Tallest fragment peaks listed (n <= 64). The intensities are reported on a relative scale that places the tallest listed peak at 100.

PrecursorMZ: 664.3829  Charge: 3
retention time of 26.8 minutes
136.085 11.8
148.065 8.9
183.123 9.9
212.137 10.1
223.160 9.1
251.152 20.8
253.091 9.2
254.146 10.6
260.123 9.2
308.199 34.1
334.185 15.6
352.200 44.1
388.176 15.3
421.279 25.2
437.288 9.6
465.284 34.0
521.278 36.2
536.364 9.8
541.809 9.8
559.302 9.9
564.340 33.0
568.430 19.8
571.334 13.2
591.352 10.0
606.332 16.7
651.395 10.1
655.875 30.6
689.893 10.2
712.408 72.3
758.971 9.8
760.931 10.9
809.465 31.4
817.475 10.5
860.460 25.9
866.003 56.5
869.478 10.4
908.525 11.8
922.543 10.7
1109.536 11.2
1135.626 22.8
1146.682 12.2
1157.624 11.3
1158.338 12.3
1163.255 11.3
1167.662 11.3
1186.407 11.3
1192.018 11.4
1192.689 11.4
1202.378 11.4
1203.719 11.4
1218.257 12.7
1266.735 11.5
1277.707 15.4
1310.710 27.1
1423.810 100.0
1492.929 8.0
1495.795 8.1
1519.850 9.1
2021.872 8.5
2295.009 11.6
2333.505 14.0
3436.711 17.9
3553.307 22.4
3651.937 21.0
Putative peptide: TLHLVSTTKTEVIPPLIE (very strong)
Cleavages seen: 12 of 17
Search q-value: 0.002
Identified fragments:
352.200	b(3) +TLH
465.284	b(4) +L
564.340	b(5) +V
651.395	b(6) +S
541.809	b(10)^2
606.332	b(11)^2 +E
1310.710	b(12) +V
655.875	b(12)^2
1423.810	b(13) +I
712.408	b(13)^2
760.931	b(14)^2 +P
809.465	b(15)^2 +P
866.003	b(16)^2 +L
922.543	b(17)^2 +I
334.185	b(3)-H2O
437.288	a(4)
421.279	internal IPPL

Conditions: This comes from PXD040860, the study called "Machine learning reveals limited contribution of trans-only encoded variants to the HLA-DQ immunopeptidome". Organism of origin: Homo sapiens. Conditions of this sample: run type: fraction series; strain: IHW09093; material: HLA-homozygous B lymphoblastoid cells; medium: RPMI with 15% fetal bovine serum and sodium pyruvate; extract: HLA-DQ-bound peptides (SPVL3 antibody affinity eluate); fraction: RP-HPLC fraction 24. Peptides analyzed as is, no protease digest. Acquired on TripleTOF 5600.